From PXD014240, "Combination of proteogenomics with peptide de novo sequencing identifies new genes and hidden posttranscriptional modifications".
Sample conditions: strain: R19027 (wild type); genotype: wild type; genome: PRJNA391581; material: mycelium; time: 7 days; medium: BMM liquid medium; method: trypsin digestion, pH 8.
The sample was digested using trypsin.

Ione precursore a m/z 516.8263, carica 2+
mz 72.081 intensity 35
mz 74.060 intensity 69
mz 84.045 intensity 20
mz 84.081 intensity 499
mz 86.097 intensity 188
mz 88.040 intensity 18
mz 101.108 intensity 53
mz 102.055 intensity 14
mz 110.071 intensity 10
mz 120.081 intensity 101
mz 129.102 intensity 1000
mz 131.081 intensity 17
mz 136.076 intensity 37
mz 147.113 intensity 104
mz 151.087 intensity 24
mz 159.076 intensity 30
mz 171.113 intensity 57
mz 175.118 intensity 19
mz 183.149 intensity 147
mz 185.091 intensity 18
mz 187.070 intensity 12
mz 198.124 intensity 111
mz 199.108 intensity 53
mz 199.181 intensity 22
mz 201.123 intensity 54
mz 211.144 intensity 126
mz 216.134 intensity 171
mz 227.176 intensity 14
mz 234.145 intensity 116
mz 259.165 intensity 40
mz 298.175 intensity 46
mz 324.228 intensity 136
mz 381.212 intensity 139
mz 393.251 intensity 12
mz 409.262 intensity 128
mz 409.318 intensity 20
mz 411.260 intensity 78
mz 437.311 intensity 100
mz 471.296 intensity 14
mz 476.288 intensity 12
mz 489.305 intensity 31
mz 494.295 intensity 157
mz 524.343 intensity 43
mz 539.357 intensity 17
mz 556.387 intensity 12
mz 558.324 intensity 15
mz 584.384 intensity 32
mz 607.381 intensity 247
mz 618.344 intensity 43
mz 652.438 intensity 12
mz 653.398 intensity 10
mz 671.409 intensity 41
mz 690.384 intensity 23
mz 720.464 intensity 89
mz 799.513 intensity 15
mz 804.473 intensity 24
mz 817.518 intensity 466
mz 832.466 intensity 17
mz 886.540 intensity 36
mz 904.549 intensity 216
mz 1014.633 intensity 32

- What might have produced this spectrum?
  KSPIIIFSK
Conf.: very strong, 99%
Other candidates: none found

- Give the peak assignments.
  84.081 (K-17 immonium), 86.097 (L/I immonium), 101.108 (a1), 120.081 (F immonium), 129.102 (y1-18), 147.113 (y1), 183.149 (internal PI-28), 185.091 (internal SP), 198.124 (b2-18), 199.108 (b2-17), 199.181 (internal II-28), 211.144 (internal PI), 216.134 (b2), 227.176 (internal II), 234.145 (y2), 298.175 (internal SPI), 324.228 (internal PII), 381.212 (y3), 409.262 (y7^2), 411.260 (internal SPII), 437.311 (internal PIII), 476.288 (y4-18), 494.295 (y4), 539.357 (b5), 584.384 (internal PIIIF), 607.381 (y5), 652.438 (b6), 671.409 (internal PIIIFS), 720.464 (y6), 799.513 (b7), 817.518 (y7), 886.540 (b8), 904.549 (y8)

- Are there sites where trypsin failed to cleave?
  1 in total, after K1.